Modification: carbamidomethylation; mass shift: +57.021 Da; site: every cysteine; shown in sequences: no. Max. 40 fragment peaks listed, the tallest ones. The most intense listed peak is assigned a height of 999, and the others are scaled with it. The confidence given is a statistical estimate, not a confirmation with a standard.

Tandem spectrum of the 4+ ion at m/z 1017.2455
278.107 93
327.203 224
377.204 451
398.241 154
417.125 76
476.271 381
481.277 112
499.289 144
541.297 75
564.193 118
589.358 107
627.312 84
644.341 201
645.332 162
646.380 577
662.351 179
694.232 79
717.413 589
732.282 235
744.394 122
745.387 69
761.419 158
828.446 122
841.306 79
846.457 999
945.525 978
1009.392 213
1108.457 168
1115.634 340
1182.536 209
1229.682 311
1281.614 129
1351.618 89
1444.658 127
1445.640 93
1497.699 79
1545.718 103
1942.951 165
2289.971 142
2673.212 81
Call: VLNATYVTDDSGTGIVHQAPAFGEDDYNVAVEAGIVTEK
Reliability: high, 90%
Modifications: none
Calculated mass: 4064.9491 Da
Explained intensity: 75%
Bonds covered: 15 of 38
Protein: Isoleucine--tRNA ligase, cytoplasmic (SMACR_07812, A0A8S8ZH26)
Order taken from the database: V1-N3, T8-A19, P20-Y27, V29-A30, T37-K39
Assignments:
327.203 b3
377.204 y3
398.241 b4
417.125 GEDD internal
476.271 y4
481.277 b5-H2O
499.289 b5
589.358 y5
644.341 b6-H2O
645.332 b6-NH3
646.380 y6
662.351 b6
717.413 y7
744.394 b7-NH3
745.387 y14-H2O++
761.419 b7
828.446 y8-H2O
846.457 y8
945.525 y9
1115.634 y11
1229.682 y12
1942.951 b19

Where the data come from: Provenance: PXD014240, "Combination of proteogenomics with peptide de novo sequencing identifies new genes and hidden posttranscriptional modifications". The analysed material came from Sordaria macrospora. Conditions of this sample: strain: R19027 (wild type); genotype: wild type; genome: PRJNA391581; material: mycelium; time: 7 days; medium: BMM liquid medium; method: trypsin digestion, pH 8. The enzyme used for digestion was trypsin.